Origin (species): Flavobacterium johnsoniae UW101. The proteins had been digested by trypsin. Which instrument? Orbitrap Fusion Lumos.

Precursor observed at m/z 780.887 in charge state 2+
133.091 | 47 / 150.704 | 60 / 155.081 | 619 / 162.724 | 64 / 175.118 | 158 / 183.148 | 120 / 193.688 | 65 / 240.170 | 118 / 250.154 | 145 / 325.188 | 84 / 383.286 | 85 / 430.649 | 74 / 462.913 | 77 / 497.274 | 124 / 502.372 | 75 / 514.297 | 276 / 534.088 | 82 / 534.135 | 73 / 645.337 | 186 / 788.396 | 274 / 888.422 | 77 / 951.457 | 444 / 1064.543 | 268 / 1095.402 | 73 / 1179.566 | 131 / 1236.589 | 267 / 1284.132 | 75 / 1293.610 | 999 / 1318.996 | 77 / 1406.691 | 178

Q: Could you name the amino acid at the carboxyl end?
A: R = arginine.

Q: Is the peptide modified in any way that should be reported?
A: Yes. Reportable: methylation on E9.

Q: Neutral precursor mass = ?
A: The expression (m/z − 1.00728) × 2 evaluates to 1559.759 Da.

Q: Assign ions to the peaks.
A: 175.118: y1 +R, 514.297: y4 +PLE, 645.337: y5 +M, 788.396: y6 +E(me), 951.457: y7 +Y, 1064.543: y8 +L, 1179.566: y9 +D, 1236.589: y10 +G, 1293.610: y11 +G, 1406.691: y12 +I, 155.081: b2 +GP, 325.188: b4 +IG, 497.274: y4-NH3, 250.154: b3-H2O, 240.170: a3

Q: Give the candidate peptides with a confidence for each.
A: GPIGGDLYE(me)MPLER (probable)

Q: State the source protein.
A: ATP synthase subunit alpha (atpA, A5FL34), residues 120 to 133.

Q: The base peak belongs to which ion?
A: The ion at m/z 1293.610 is y11, corresponding to the last 11 residues (GGDLYEMPLER), charge 1+.